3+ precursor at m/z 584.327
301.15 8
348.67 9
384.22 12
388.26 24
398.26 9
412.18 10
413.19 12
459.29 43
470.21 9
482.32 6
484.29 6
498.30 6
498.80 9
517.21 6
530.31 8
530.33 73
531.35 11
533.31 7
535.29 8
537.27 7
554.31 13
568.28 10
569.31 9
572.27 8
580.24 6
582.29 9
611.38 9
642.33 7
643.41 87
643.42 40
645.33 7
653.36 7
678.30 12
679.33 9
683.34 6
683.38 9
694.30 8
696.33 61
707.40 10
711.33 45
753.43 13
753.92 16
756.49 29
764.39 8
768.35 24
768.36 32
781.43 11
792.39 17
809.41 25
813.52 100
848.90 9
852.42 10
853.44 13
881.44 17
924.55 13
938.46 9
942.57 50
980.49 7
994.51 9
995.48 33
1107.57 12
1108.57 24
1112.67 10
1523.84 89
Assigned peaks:
* 388.26 = y4
* 459.29 = y5
* 530.33 = y6
* 643.41 = y7
* 756.49 = y8
* 813.52 = y9
* 942.57 = y10
* 1112.67 = y12
* 1523.84 = y16
* 696.33 = b7
* 809.41 = b8
* 938.46 = b9
* 995.48 = b10
* 1108.57 = b11
* 753.43 = y16-H2O++
* 753.92 = y16-NH3++
* 792.39 = b8-NH3
* 781.43 = a8
* 582.29 = int. PADQGL
Proposed sequence: VQPADQGLQ(deam)GLIAAGLAK, firm
Modifications: deamidation on Q9
Monoisotopic mass: 1749.9625 Da

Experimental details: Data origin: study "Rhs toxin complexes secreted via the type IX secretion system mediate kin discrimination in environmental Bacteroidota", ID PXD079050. Sample organism: Chryseobacterium nematophagum. Conditions of this sample: material: culture supernatant (secreted proteins); time: overnight culture; extract: TCA precipitation. Digest: trypsin. MS instrument: timsTOF HT.